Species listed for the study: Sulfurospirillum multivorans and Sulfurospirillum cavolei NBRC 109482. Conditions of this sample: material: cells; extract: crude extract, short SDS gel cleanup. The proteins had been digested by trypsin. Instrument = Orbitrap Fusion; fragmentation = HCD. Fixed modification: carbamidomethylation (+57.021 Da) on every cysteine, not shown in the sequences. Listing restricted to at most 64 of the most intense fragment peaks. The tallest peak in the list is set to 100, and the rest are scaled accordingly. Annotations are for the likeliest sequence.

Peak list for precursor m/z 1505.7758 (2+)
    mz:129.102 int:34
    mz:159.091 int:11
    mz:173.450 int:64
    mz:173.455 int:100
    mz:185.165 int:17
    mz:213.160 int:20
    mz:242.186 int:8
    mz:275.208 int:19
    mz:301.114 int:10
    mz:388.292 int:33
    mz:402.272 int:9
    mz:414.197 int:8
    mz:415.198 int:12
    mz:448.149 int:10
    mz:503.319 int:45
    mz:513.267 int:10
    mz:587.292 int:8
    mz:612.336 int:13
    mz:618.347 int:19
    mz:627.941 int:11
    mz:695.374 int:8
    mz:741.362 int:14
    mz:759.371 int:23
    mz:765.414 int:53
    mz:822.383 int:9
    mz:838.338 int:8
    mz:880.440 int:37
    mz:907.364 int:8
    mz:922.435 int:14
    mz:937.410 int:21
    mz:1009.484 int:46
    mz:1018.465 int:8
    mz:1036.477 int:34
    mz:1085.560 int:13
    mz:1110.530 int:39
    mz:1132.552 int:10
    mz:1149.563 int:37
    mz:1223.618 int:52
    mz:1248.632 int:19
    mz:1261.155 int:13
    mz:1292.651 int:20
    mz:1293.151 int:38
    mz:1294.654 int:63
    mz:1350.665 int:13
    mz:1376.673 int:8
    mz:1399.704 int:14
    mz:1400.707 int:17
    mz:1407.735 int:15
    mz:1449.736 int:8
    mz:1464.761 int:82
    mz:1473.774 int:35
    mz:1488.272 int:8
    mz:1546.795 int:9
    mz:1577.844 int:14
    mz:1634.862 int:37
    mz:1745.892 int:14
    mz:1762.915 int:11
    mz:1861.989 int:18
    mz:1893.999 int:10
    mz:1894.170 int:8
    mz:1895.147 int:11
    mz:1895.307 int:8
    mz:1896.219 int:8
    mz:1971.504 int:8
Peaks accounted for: 275.208 y(2) +KK | 388.292 y(3) +L | 503.319 y(4) +D | 618.347 y(5) +D | 765.414 y(6) +F | 880.440 y(7) +D | 1009.484 y(8) +E | 1110.530 y(9) +T | 1223.618 y(10) +L | 1294.654 y(11) +A | 1407.735 y(12) +L | 1464.761 y(13) +G | 1577.844 y(14) +I | 1634.862 y(15) +G | 1762.915 y(16) +Q | 1861.989 y(17) +V | 1292.651 y(24)^2 | 1399.704 y(26)^2 +VD | 213.160 b(2) +LV | 612.336 b(6) | 759.371 b(7) +M[+15.9949] | 922.435 b(8) +Y | 1036.477 b(10) +GG | 1149.563 b(11) +L | 1248.632 b(12) +V | 1546.795 b(15) +QGI | 129.102 y(1)-18 | 1745.892 y(16)-17 | 695.374 b(7)-64 | 741.362 b(7)-18 | 1018.465 b(10)-18 | 1085.560 b(11)-64 | 185.165 a(2) | 1473.774 prec-64^2 | 242.186 internal LK | 301.114 internal DGQ | 448.149 internal DGQM[+15.9949] | 1293.151 y(24)^2 isotope
Assignment: LVVDGQM[+15.9949]YGGLVQGIGLALTEDFDDLKK
Confidence: very high, 99%
PTMs: oxidation on M7 | Elemental formula: C134H216N32O44S | Theoretical neutral mass: 3009.5369 Da | Matched intensity: 71% | Protein: Aldehyde oxidoreductase (SMUL_2101, A0AA86AMD8) | Residues: 802-829 | Neutral mass: 3009.537 Da